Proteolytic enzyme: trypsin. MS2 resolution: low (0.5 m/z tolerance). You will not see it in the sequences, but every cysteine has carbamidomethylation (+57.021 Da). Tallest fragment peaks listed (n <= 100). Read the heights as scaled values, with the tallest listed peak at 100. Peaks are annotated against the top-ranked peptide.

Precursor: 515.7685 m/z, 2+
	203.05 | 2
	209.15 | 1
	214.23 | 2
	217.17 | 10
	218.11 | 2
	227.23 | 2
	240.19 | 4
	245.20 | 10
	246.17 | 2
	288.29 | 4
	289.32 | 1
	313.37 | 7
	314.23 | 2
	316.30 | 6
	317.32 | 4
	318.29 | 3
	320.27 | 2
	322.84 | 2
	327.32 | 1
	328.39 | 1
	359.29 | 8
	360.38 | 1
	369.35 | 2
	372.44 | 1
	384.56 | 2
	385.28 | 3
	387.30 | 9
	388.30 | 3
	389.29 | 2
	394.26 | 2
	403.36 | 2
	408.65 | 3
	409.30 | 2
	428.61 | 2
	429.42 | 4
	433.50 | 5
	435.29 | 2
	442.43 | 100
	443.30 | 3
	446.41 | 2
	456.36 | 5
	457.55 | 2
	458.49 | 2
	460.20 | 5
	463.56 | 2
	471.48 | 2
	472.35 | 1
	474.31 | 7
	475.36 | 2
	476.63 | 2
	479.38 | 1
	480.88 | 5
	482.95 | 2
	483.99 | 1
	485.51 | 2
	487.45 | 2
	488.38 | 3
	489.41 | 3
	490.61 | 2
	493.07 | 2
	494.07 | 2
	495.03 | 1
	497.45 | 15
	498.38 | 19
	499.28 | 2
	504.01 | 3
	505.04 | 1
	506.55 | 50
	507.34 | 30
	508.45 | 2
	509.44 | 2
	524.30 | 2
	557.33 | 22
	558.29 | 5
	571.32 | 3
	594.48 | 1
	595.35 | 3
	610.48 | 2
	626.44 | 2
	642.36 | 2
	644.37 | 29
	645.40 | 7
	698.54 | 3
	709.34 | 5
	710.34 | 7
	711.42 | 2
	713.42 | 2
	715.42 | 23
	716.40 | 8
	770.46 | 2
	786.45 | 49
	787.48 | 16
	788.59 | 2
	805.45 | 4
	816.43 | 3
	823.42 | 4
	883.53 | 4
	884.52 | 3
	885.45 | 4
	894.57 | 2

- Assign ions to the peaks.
  389.29: y4
460.20: y5 +A
557.33: y6 +P
644.37: y7 +S
715.42: y8 +A
786.45: y9 +A
883.53: y10 +P
442.43: y10^2
245.20: b2 +FP
316.30: b3 +A
387.30: b4 +A
474.31: b5 +S
571.32: b6 +P
456.36: b5-18
217.17: a2
288.29: a3
359.29: a4
506.55: precursor-18^2
388.30: b4 M+1
457.55: b5-18 M+1
475.36: b5 M+1
558.29: y6 M+1
645.40: y7 M+1
716.40: y8 M+1
787.48: y9 M+1

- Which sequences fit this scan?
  {"FPAASPAAGNK": "confident"}

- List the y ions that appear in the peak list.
  y4, y5, y6, y7, y8, y9 and y10.

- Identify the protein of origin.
  2-oxoglutarate dehydrogenase, mitochondrial (CGI_10019543, K1PL35), residues 932 to 942; the same sequence is also encoded elsewhere (other genes: 1).

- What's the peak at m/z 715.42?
  The peak at m/z 715.42 is assigned to y8, which represents the last 8 residues (ASPAAGNK), charge 1+.

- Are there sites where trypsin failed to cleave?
  Missed sites: 0.